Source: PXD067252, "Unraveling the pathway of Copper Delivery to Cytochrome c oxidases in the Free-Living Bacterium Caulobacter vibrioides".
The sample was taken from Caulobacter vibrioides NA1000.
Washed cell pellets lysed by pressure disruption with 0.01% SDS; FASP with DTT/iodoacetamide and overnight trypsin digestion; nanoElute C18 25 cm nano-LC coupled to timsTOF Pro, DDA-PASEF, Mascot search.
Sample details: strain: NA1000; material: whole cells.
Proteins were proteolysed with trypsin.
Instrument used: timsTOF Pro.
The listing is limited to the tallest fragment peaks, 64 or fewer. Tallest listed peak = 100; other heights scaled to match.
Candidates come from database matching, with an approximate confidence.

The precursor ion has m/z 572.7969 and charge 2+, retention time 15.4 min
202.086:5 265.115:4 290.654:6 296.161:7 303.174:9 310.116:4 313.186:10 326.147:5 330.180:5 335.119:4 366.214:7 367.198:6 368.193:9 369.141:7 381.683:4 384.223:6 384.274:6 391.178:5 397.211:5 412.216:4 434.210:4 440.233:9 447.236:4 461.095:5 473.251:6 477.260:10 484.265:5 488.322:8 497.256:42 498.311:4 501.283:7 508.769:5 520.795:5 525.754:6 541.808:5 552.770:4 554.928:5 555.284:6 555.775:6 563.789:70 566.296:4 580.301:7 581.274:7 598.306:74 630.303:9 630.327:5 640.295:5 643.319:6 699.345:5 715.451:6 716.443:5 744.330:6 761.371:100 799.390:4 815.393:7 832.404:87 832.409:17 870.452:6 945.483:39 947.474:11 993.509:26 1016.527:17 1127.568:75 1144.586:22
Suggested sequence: QALAYTGHQR
Certainty: secure, 99%
PTMs: none
Theoretical neutral mass: 1143.5785 Da
Mass error: +0.6 ppm
Share of listed intensity explained: 63%
Cleavages seen: 8 of 9
Peak annotations:
* 761.371 = y6
* 832.404 = y7
* 598.306 = y5
* 563.789 = precursor-H2O²⁺
* 497.256 = y4
* 945.483 = y8
* 1144.586 = precursor
* 1016.527 = y9
* 313.186 = b3
* 303.174 = y2
* 440.233 = y3
* 296.161 = b3-NH3
* 366.214 = b4-H2O
* 581.274 = y5-NH3
* 580.301 = y5-H2O
* 815.393 = y7-NH3
* 744.330 = y6-NH3
* 290.654 = y5-H2O²⁺
* 367.198 = b4-NH3
* 384.223 = b4
* 473.251 = y8²⁺
* 508.769 = y9²⁺
* 630.327 = b6-H2O